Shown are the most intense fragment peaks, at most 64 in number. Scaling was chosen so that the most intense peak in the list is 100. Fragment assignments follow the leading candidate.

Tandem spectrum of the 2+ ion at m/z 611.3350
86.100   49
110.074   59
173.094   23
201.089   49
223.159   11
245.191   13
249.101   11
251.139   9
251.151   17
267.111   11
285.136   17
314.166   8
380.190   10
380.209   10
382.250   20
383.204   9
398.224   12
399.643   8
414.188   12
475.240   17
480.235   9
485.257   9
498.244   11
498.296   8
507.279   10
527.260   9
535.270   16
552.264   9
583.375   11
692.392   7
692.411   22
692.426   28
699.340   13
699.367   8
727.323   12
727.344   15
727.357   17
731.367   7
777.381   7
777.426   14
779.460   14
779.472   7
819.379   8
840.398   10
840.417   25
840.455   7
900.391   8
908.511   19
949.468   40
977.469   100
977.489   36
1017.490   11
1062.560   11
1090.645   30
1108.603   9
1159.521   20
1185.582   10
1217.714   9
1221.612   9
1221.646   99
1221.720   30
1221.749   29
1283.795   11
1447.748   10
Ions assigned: 110.074 (immonium H) | 201.089 (b(2)) | 977.489 (b(8)) | 840.417 (b(7)) | 173.094 (a(2)) | 382.250 (y(3)) | 908.511 (y(7)) | 727.344 (b(6)) | 779.460 (y(6)) | 245.191 (y(2)) | 398.224 (internal-HFI) | 527.260 (internal-IEHF) | 480.235 (b(8)-H2O²⁺) | 314.166 (b(3))
Best hit: AEIEHFIHII (fair); alternatively AEIEHFIHLI (speculative)
Measured neutral mass: 1220.655 Da

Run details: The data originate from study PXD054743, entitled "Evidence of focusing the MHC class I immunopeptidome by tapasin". The sample derives from Homo sapiens. Sample conditions: strain: LCL 721.220; material: B-lymphoblast cell line; genotype: HLA-B*44:05 with tapasin; extract: MHC class I immunoaffinity purified peptides, acid eluted; fraction: 1. These peptides were analyzed without prior protease digestion. Instrument for these spectra: TripleTOF 5600.